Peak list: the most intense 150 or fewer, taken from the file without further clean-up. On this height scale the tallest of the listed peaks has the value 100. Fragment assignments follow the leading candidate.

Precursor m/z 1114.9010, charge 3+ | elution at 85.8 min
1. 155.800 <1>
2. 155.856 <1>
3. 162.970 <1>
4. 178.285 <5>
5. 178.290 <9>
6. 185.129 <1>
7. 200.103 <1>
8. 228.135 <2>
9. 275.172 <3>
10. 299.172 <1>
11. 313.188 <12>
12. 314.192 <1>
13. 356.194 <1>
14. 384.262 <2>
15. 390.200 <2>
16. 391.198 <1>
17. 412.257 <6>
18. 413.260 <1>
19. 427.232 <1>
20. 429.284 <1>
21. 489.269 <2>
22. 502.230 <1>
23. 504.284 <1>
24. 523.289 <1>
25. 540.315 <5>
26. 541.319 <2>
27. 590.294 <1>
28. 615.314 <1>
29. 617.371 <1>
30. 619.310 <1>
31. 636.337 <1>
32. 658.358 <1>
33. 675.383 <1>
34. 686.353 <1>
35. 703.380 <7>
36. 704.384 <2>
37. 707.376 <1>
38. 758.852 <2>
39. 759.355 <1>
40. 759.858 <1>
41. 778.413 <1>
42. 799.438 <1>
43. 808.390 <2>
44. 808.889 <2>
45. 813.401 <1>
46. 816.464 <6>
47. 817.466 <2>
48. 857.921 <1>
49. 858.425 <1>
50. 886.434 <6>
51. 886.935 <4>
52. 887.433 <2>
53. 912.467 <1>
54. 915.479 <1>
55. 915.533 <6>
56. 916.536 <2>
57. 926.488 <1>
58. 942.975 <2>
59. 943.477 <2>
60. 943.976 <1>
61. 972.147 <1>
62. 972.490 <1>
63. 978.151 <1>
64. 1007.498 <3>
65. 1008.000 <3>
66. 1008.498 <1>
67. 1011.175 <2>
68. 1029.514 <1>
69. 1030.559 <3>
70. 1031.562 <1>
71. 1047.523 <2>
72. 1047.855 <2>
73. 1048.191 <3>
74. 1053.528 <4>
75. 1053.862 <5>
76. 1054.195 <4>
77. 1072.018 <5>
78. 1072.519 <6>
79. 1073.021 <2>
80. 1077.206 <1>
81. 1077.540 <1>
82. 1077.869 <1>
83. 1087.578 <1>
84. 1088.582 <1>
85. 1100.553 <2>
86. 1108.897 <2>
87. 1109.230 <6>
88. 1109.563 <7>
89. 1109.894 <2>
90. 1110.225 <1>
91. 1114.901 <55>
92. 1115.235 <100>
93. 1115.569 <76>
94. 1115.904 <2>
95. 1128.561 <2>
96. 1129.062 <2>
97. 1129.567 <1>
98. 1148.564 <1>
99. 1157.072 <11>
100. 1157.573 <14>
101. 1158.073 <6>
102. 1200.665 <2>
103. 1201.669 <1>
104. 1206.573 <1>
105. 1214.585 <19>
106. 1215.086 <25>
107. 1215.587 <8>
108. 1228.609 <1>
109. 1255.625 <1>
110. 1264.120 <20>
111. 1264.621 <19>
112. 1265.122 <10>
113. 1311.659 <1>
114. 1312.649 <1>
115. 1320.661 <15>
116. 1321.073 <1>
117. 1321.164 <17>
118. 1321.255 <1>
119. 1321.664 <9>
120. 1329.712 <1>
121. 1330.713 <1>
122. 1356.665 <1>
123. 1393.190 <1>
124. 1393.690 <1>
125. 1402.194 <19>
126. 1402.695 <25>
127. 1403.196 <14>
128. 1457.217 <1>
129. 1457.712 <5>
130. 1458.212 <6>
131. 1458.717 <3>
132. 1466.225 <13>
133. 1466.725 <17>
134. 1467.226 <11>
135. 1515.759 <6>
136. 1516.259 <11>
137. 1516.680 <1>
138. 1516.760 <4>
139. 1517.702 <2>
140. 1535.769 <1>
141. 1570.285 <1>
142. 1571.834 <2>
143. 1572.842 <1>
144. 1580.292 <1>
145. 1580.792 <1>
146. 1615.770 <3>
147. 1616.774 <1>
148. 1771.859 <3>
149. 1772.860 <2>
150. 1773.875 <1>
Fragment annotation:
m/z 275.172: y3 +AGK
m/z 390.200: y4 +D
m/z 489.269: y5 +V
m/z 636.337: y6 +F
m/z 707.376: y7 +A
m/z 778.413: y8 +A
m/z 915.479: y9 +H
m/z 1029.514: y11 +GG
m/z 1100.553: y12 +A
m/z 1228.609: y13 +Q
m/z 1356.665: y14 +Q
m/z 758.852: y15^2+ +C(+57.02)
m/z 1615.770: y16 +V
m/z 808.390: y16^2+
m/z 857.921: y17^2+ +V
m/z 1771.859: y18 +G
m/z 886.434: y18^2+
m/z 942.975: y19^2+ +I
m/z 1007.498: y20^2+ +E
m/z 1072.018: y21^2+ +E
m/z 1128.561: y22^2+ +L
m/z 1157.072: y23^2+ +G
m/z 1214.585: y24^2+ +D
m/z 1264.120: y25^2+ +V
m/z 1320.661: y26^2+ +L
m/z 1402.194: y27^2+ +Y
m/z 1466.225: y28^2+ +Q
m/z 1515.759: y29^2+ +V
m/z 1053.528: y30^3+ +Q
m/z 1077.206: y31^3+ +A
m/z 185.129: b2 +IA
m/z 313.188: b3 +Q
m/z 412.257: b4 +V
m/z 540.315: b5 +Q
m/z 703.380: b6 +Y
m/z 816.464: b7 +L
m/z 915.533: b8 +V
m/z 1030.559: b9 +D
m/z 1087.578: b10 +G
m/z 1200.665: b11 +L
m/z 1329.712: b12 +E
m/z 1571.834: b14 +EI
m/z 1570.285: b30^2+
m/z 619.310: y6-NH3
m/z 1148.564: y23-NH3^2+
m/z 1311.659: y26-H2O^2+
m/z 1393.190: y27-H2O^2+
m/z 1457.217: y28-H2O^2+
m/z 1457.712: y28-NH3^2+
m/z 523.289: b5-NH3
m/z 686.353: b6-NH3
m/z 799.438: b7-NH3
m/z 384.262: a4
m/z 675.383: a6
m/z 1108.897: parent-H2O^3+
m/z 1109.230: parent-NH3^3+
m/z 1114.901: parent^3+
m/z 200.103: internal-AQ
m/z 228.135: internal-QV
m/z 299.172: internal-AQV
m/z 356.194: internal-QVQ
m/z 391.198: internal-VQY
m/z 427.232: internal-AQVQ
m/z 504.284: internal-VQYL
m/z 314.192: b3 iso1
m/z 413.260: b4 iso1
m/z 541.319: b5 iso1
m/z 704.384: b6 iso1
m/z 759.355: y15^2+ iso1
m/z 759.858: y15^2+ iso2
m/z 808.889: y16^2+ iso1
m/z 817.466: b7 iso1
m/z 858.425: y17^2+ iso1
m/z 886.935: y18^2+ iso1
m/z 887.433: y18^2+ iso2
m/z 916.536: b8 iso1
m/z 943.477: y19^2+ iso1
m/z 943.976: y19^2+ iso2
m/z 1008.000: y20^2+ iso1
m/z 1008.498: y20^2+ iso2
m/z 1031.562: b9 iso1
m/z 1053.862: y30^3+ iso1
m/z 1054.195: y30^3+ iso2
m/z 1072.519: y21^2+ iso1
m/z 1073.021: y21^2+ iso2
m/z 1077.540: y31^3+ iso1
m/z 1077.869: y31^3+ iso2
m/z 1088.582: b10 iso1
m/z 1109.563: parent-NH3^3+ iso1
m/z 1109.894: parent-NH3^3+ iso2
m/z 1110.225: parent-NH3^3+ iso3
m/z 1115.235: parent^3+ iso1
m/z 1115.569: parent^3+ iso2
m/z 1115.904: parent^3+ iso3
m/z 1129.062: y22^2+ iso1
m/z 1129.567: y22^2+ iso2
m/z 1157.573: y23^2+ iso1
m/z 1158.073: y23^2+ iso2
m/z 1201.669: b11 iso1
m/z 1215.086: y24^2+ iso1
m/z 1215.587: y24^2+ iso2
m/z 1264.621: y25^2+ iso1
m/z 1265.122: y25^2+ iso2
m/z 1321.164: y26^2+ iso1
m/z 1321.664: y26^2+ iso2
m/z 1330.713: b12 iso1
m/z 1393.690: y27-H2O^2+ iso1
m/z 1402.695: y27^2+ iso1
m/z 1403.196: y27^2+ iso2
m/z 1458.212: y28-NH3^2+ iso1
m/z 1458.717: y28-NH3^2+ iso2
m/z 1466.725: y28^2+ iso1
m/z 1467.226: y28^2+ iso2
m/z 1516.259: y29^2+ iso1
m/z 1516.760: y29^2+ iso2
m/z 1572.842: b14 iso1
m/z 1616.774: y16 iso1
m/z 1772.860: y18 iso1
m/z 1773.875: y18 iso2
Match: IAQVQYLVDGLEEIGVVC(+57.02)QQAGGHAAFVDAGK
Assignment confidence: secure, 99%
Runners-up: n/a
Modifications: carbamidomethylation on C18; Chemical formula: C147H232N40O47S; Theoretical neutral mass: 3341.6714 Da; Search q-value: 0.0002; Protein match: Tryptophanase (tnaA, Q8XB34); Observed mass: 3341.681 Da

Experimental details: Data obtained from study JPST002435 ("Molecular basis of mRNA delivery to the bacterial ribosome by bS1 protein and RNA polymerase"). The sample was sourced from Escherichia coli. Conditions of this sample: fraction: peptide SEC fraction 7. Protein cleavage by trypsin. Instrument: Orbitrap Fusion Lumos, HCD.